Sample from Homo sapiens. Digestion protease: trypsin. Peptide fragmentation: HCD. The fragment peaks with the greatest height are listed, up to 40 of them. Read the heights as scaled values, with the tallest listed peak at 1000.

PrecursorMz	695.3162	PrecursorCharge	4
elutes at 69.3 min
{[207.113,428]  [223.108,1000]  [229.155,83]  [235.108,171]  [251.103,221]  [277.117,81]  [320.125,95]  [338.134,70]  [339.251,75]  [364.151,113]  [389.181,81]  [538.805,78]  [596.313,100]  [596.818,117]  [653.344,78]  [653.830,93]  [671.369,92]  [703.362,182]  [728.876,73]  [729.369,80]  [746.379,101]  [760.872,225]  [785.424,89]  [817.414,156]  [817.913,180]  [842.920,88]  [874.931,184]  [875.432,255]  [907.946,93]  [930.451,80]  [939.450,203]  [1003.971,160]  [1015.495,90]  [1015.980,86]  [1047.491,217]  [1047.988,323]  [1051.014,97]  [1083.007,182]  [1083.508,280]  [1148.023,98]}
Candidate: SYSFEASEEDLDVDDKVEELM[Oxidation]RR
How sure: secure, 99%
Also possible: nothing close
Modifications: oxidation on M21
Formula: C116H180N30O47S
Species: Homo sapiens
Annotated peaks:
{[207.113,428][int(SF-28)]  [223.108,1000][a2]  [229.155,83][none]  [235.108,171][int(SF)]  [251.103,221][b2]  [277.117,81][int(FE)]  [320.125,95][b3-18]  [338.134,70][b3]  [339.251,75][none]  [364.151,113][int(SFE)]  [389.181,81][none]  [538.805,78][y8^2]  [596.313,100][y9^2]  [596.818,117][y9^2 isotope]  [653.344,78][none]  [653.830,93][y10^2]  [671.369,92][none]  [703.362,182][y11^2]  [728.876,73][y12-64^2]  [729.369,80][none]  [746.379,101][none]  [760.872,225][y12^2]  [785.424,89][y6-64]  [817.414,156][y13^2]  [817.913,180][y13^2 isotope]  [842.920,88][none]  [874.931,184][y14^2]  [875.432,255][y14^2 isotope]  [907.946,93][none]  [930.451,80][y15-18^2]  [939.450,203][y15^2]  [1003.971,160][y16^2]  [1015.495,90][y17-64^2]  [1015.980,86][none]  [1047.491,217][y17^2]  [1047.988,323][y17^2 isotope]  [1051.014,97][y18-64^2]  [1083.007,182][y18^2]  [1083.508,280][y18^2 isotope]  [1148.023,98][none]}